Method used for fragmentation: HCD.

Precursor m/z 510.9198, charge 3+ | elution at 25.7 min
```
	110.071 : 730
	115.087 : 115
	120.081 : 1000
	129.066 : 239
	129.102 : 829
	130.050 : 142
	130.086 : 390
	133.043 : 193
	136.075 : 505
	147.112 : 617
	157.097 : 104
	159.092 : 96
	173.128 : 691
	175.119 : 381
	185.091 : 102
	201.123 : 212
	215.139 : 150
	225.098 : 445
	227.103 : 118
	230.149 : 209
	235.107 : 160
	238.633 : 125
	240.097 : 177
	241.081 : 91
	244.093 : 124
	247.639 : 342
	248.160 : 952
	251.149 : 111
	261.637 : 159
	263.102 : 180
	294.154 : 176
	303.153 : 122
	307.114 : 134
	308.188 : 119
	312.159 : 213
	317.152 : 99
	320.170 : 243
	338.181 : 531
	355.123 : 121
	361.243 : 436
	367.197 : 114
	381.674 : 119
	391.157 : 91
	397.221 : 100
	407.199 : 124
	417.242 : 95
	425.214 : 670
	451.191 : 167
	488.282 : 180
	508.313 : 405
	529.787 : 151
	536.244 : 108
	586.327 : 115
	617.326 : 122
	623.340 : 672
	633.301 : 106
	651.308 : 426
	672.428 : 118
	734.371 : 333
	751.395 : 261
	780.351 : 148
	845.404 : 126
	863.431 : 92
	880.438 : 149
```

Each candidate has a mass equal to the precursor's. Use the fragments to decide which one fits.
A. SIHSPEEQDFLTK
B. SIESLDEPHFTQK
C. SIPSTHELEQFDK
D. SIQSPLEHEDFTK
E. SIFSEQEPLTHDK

A

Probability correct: 99%
Labelled peaks:
mz,ion
120.081,imm. F
248.160,y2
129.102,y1-H2O
110.071,imm. H
173.128,a2
623.340,y5
425.214,b4
147.112,y1
338.181,b3
225.098,internal-HS
361.243,y3
651.308,b6
508.313,y4
130.086,y1-NH3
734.371,y6-NH3
751.395,y6
320.170,b3-H2O
201.123,b2
230.149,y2-H2O
263.102,internal-DF
451.191,internal-HSPE
235.107,internal-DF-CO
261.637,b5^2
215.139,internal-LT
880.438,y7
780.351,b7
407.199,b4-H2O
244.093,internal-QD
381.674,b7-H2O^2
227.103,internal-PE
367.197,y6-H2O^2
251.149,internal-IH
633.301,b6-H2O
157.097,internal-SP-CO
185.091,internal-SP
397.221,a4
317.152,b6-H2O^2
391.157,internal-QDF